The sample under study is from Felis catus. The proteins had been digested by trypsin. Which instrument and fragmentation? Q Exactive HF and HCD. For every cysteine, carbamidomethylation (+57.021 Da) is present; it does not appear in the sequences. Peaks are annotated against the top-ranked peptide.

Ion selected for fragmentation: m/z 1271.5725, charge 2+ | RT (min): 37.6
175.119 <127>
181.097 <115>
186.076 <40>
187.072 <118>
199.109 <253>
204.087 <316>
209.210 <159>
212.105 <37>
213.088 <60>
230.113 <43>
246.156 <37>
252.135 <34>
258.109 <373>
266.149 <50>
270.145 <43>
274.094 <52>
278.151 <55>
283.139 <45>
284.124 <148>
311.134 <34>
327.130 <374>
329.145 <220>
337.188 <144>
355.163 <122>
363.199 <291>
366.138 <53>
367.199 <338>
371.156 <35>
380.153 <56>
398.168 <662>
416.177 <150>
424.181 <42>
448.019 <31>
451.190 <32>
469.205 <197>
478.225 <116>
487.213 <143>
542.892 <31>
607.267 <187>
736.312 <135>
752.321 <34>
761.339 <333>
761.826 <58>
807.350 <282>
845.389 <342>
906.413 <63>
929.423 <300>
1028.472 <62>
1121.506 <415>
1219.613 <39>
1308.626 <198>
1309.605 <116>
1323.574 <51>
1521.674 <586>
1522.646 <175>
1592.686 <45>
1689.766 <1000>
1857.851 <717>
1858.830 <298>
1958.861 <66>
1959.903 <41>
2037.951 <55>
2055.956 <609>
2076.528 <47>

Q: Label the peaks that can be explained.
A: 175.119 y1, 363.199 y3, 478.225 y4, 607.267 y5, 736.312 y6, 807.350 y7, 906.413 y8, 1121.506 y10, 1323.574 y12, 1521.674 y14, 761.339 y14 2+, 1592.686 y15, 1689.766 y16, 845.389 y16 2+, 1857.851 y18, 929.423 y18 2+, 1958.861 y19, 2055.956 y20, 1028.472 y20 2+, 187.072 b2, 258.109 b3, 329.145 b4, 416.177 b5, 487.213 b6, 1219.613 b14, 752.321 y14-H2O 2+, 2037.951 y20-H2O, 311.134 b4-H2O, 398.168 b5-H2O, 469.205 b6-H2O, 230.113 a3, 181.097 int. PT-H2O, 199.109 int. PT, 252.135 int. APT-H2O, 266.149 int. PAP, 270.145 int. APT, 337.188 int. PAPA, 367.199 int. APTP

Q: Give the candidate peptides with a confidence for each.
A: {"DAAASAPTPAPAPTSDSQVAEEDTSR": "99%"}

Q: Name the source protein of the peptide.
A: Sulfhydryl oxidase (GFER, A0ABI7W9Q8), residues 245 to 270.

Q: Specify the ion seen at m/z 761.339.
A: m/z 761.339 represents y14 2+, namely the last 14 residues (PTSDSQVAEEDTSR), charge 2+.